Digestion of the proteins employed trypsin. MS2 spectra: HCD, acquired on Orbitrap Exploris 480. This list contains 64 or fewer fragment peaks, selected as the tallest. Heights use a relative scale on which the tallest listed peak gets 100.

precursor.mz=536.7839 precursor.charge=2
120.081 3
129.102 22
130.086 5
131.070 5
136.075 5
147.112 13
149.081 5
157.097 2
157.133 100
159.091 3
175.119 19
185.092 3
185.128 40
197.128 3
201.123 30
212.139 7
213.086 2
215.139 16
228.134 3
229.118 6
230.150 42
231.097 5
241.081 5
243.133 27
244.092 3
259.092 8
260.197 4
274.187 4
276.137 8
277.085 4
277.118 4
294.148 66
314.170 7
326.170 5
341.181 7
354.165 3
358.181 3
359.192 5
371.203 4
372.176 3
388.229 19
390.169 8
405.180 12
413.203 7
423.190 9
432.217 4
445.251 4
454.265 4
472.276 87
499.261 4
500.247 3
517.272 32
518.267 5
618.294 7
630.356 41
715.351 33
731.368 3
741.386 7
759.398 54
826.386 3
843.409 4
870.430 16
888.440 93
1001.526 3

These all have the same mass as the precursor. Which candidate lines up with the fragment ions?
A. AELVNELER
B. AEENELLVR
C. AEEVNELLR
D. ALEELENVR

Choose D, ALEELENVR. Matches among the b and y ions: 4 for A, 3 for B, 2 for C and 10 for D.

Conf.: 0.99
Explained peaks: y1 +R 175.119; y2 +V 274.187; y3 +N 388.229; y4 +E 517.272; y5 +L 630.356; y6 +E 759.398; y7 +E 888.440; y8 +L 1001.526; b2 +AL 185.128; b3 +E 314.170; y3-NH3 371.203; y4-H2O 499.261; y4-NH3 500.247; y6-H2O 741.386; y7-H2O 870.430; a2 157.133; int LE-CO 215.139; int EE-CO 231.097; int EE-H2O 241.081; int LE 243.133; int EN 244.092; int EE 259.092; int LEE-H2O 354.165; int LEE 372.176